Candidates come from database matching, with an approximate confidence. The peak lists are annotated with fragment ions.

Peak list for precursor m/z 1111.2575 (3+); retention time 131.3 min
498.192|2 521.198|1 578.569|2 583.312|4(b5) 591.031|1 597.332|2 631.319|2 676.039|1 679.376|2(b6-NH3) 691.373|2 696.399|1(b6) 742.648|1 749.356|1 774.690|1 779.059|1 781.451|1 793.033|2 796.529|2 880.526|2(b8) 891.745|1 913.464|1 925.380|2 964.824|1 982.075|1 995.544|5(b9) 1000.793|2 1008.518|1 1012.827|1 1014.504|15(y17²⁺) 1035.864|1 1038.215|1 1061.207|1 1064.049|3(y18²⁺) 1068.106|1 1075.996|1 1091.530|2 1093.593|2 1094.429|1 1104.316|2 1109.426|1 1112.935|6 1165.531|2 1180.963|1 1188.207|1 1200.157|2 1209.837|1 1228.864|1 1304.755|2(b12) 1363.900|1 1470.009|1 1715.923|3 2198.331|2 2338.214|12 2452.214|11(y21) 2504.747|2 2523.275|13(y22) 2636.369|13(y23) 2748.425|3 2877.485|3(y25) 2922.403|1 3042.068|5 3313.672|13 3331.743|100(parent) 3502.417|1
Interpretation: LVNQQLLADPLVPPQLTIKDFYM(+15.99)TDSISR (90%)
Modified residues: oxidation on M23
Calculated mass: 3330.7534 Da
Mass error: -0.8 ppm
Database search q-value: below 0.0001
Protein match: NADH-ubiquinone oxidoreductase 75 kDa subunit, mitochondrial (NDUFS1, P28331)
Residues: 674-702
Protein's organism: Homo sapiens
Neutral mass: 3330.751 Da

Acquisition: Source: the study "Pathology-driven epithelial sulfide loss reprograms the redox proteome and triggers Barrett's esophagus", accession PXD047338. The sample material stems from Homo sapiens. Conditions of this sample: material: esophageal biopsy. Proteins were subjected to digestion with trypsin. Data acquired on timsTOF Pro 2.